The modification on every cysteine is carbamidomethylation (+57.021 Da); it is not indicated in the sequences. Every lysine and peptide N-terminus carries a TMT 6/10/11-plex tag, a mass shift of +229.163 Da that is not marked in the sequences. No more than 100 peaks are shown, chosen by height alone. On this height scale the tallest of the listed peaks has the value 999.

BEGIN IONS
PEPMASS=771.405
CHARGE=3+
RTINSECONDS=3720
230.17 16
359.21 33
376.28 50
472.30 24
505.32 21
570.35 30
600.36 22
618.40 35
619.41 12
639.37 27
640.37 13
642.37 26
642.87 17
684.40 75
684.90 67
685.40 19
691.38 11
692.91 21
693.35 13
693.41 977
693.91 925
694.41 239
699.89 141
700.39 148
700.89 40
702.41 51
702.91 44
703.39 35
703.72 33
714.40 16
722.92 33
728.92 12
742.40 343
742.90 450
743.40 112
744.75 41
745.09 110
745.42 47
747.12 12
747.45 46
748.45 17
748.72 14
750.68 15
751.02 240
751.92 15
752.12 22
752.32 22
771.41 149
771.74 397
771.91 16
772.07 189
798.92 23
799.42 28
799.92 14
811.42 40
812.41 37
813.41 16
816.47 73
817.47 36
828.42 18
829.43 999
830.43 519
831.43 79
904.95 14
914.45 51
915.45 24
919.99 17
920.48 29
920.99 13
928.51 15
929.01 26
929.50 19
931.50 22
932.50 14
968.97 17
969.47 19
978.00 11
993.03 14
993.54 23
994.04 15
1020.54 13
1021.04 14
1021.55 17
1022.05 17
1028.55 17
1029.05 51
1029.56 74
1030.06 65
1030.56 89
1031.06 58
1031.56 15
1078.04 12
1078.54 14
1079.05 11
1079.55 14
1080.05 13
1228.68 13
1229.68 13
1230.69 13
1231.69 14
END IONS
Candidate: EIQNDPKDS(ph)ELEK
Match confidence: secure, 99%
Mods: phosphorylation on S9
Elemental formula: C88[13C]12H166N20[15N]3O36P
Monoisotopic mass: 2311.1917 Da
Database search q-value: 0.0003
Source protein: Bromodomain protein, putative (PF3D7_1234100, Q8I581)
Location: 2445-2457
Protein's organism: Plasmodium falciparum
Stretches of unproven order: P6-K7
Peaks accounted for: intact tag at 230.17 | b(1) at 359.21 | y(1) at 376.28 | b(2) at 472.30 | y(2) at 505.32 | internal-DPK at 570.35 | b(3) at 600.36 | y(3) at 618.40 | y(3) 13C at 619.41 | b(7)^2+ at 642.37 | b(7)^2+ 13C at 642.87 | b(8)-NH3^2+ at 691.38 | y(8)-H3PO4^2+ at 693.41 | y(8)-H3PO4^2+ 13C at 693.91 | y(8)-H3PO4^2+ 13C2 at 694.41 | b(8)^2+ at 699.89 | b(8)^2+ 13C at 700.39 | b(8)^2+ 13C2 at 700.89 | b(4) at 714.40 | y(8)^2+ at 742.40 | y(8)^2+ 13C at 742.90 | y(8)^2+ 13C2 at 743.40 | y(4) at 747.45 | y(4) 13C at 748.45 | prec^3+ at 771.41 | prec^3+ 13C at 771.74 | prec^3+ 13C2 at 772.07 | b(10)-H3PO4^2+ at 798.92 | b(10)-H3PO4^2+ 13C at 799.42 | b(10)-H3PO4^2+ 13C2 at 799.92 | b(5)-H2O at 811.42 | b(5)-NH3 at 812.41 | b(5)-NH3 13C at 813.41 | y(5)-H3PO4 at 816.47 | y(5)-H3PO4 13C at 817.47 | b(5) at 829.43 | b(5) 13C at 830.43 | b(5) 13C2 at 831.43 | y(5) at 914.45 | y(5) 13C at 915.45 | b(12)-H3PO4^2+ at 919.99 | b(12)-H3PO4^2+ 13C at 920.48 | b(12)-H3PO4^2+ 13C2 at 920.99 | y(12)-H3PO4^2+ at 928.51 | y(12)-H3PO4^2+ 13C at 929.01 | y(6)-H3PO4 at 931.50 | y(6)-H3PO4 13C at 932.50 | b(12)^2+ at 968.97 | b(12)^2+ 13C at 969.47

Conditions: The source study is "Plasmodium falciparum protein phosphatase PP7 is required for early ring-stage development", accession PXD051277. Origin (species): Plasmodium falciparum 3D7. Digestion of the proteins employed trypsin. Data were collected with CID fragmentation on Orbitrap Eclipse.